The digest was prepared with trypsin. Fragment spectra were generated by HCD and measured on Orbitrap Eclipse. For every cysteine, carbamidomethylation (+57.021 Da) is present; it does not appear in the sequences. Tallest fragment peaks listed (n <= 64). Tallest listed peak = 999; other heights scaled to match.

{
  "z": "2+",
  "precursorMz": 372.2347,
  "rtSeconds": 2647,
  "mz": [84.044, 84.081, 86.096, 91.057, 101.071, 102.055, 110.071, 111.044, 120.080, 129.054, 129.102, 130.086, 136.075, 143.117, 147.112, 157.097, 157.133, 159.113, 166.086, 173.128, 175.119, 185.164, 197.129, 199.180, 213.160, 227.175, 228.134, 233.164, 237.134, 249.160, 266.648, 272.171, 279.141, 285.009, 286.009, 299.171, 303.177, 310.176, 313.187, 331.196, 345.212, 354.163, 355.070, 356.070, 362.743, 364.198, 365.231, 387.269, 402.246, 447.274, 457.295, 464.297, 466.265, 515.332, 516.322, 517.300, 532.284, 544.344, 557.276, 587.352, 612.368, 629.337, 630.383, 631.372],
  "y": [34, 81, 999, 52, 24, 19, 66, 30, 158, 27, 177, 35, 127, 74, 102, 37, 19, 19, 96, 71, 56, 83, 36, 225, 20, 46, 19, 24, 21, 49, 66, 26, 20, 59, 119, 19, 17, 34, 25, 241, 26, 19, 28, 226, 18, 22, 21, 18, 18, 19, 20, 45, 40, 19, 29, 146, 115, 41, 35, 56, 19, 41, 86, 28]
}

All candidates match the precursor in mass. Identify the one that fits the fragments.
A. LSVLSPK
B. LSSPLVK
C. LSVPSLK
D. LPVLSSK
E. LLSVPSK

It's E: LLSVPSK.

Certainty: 0.95
Peaks accounted for: 84.081 K-17 immonium | 86.096 L/I immonium | 129.102 y1-18 | 130.086 y1-17 | 147.112 y1 | 197.129 internal VP | 199.180 a2 | 227.175 b2 | 313.187 y3-18 | 331.196 y3 | 517.300 y5 | 612.368 y6-18 | 630.383 y6